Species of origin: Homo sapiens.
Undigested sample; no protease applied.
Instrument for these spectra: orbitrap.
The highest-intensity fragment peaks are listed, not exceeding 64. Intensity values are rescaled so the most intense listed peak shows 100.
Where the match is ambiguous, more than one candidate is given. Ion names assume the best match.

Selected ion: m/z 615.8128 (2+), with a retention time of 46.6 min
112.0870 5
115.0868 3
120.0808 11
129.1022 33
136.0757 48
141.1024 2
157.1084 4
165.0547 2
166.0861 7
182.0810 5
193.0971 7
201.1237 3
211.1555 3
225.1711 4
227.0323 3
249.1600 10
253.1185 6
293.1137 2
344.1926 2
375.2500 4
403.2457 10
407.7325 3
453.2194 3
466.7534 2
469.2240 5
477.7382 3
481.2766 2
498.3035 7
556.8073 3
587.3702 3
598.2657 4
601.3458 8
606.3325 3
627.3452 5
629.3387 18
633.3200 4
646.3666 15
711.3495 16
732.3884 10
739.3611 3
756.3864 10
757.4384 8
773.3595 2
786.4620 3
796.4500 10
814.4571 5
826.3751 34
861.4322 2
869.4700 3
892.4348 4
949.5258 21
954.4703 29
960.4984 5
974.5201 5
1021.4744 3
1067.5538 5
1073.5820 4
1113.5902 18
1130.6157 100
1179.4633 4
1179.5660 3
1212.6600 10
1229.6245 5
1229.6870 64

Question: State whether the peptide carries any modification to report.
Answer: No modifications to list.

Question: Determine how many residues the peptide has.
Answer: Its length is 9 residues.

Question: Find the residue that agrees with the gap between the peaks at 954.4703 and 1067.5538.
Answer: The gap is 113.0835, which matches leucine or isoleucine (L/I), residue mass 113.0841.

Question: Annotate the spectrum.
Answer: 182.0810: y1 +Y; 469.2240: y3 +RM; 598.2657: y4 +E; 711.3495: y5 +I; 826.3751: y6 +D; 954.4703: y7 +K; 477.7382: y7^2; 1067.5538: y8 +L; 249.1600: a2; 112.0870: R-17 immonium; 136.0757: Y immonium

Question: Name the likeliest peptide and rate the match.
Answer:
  YLKDIERMY (0.99)
Likely interfering peptide: RLLDEEISRV (2+, m/z 615.35): 498.3035: b4; 627.3452: b5; 732.3884: y6; 756.3864: b6; 869.4700: b7; 960.4984: y8; 1073.5820: y9